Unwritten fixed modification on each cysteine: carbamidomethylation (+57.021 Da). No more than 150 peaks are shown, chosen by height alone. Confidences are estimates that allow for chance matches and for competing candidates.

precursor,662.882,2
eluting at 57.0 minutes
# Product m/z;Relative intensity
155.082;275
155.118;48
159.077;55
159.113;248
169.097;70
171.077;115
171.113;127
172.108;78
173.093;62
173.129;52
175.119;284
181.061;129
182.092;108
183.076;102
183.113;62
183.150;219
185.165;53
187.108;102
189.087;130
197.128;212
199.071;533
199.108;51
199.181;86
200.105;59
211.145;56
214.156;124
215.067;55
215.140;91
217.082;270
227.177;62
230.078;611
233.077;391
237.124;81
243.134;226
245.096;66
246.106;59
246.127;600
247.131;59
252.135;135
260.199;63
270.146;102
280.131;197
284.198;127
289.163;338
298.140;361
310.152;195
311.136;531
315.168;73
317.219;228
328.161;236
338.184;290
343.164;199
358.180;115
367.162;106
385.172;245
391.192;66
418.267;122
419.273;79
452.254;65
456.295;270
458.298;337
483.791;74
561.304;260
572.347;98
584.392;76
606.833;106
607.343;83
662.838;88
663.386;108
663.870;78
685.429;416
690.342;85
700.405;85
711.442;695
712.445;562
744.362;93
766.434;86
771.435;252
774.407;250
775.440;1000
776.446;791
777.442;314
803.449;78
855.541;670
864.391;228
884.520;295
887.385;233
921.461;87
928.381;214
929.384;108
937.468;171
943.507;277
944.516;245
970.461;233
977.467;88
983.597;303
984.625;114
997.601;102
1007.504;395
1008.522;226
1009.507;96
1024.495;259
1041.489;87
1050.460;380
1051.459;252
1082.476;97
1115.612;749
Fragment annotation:
- 172.108: a2+
- 182.092: b2-H2O+
- 183.076: b2-NH3+
- 200.105: b2+
- 260.199: y2+
- 310.152: b3-H2O+
- 311.136: b3-NH3+
- 328.161: b3+
- 458.298: y4+
- 572.347: y5+
- 700.405: y6+
- 771.435: y7+
- 884.520: y8+
- 997.601: y9+
Sequence: QAQILAQNPTLK
How sure: fairly confident, 90%
Other contenders: nothing close
Formula: C58H101N17O18 | Calculated monoisotopic mass: 1323.7510 Da | Explained intensity: 12% | Cleavages seen: 8 of 11 | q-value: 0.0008 | Protein match: Porphobilinogen deaminase, chloroplastic (PbgD, B8CA57) | Protein positions: 143-154 | Measured neutral mass: 1323.749 Da | Residues whose order the peaks leave open: Q1-A2, P9-T10, L11-K12

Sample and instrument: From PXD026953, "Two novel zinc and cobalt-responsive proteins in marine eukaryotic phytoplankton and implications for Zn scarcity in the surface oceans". Log-phase biomass pooled from duplicate cultures; SDS/HEPES lysis, DTT/iodoacetamide, magnetic bead (SP3-like) cleanup, overnight trypsin digestion; reverse-phase LC-MS/MS on a Q Exactive, technical triplicate injections, spectral counting. Sample conditions: organism: Thalassiosira pseudonana; strain: CCMP1335; material: whole cells; treatment: cobalt added (no zinc); time: log phase; medium: EDTA-buffered trace metal seawater medium. Digestion protease: trypsin. Instrument of acquisition: Q Exactive.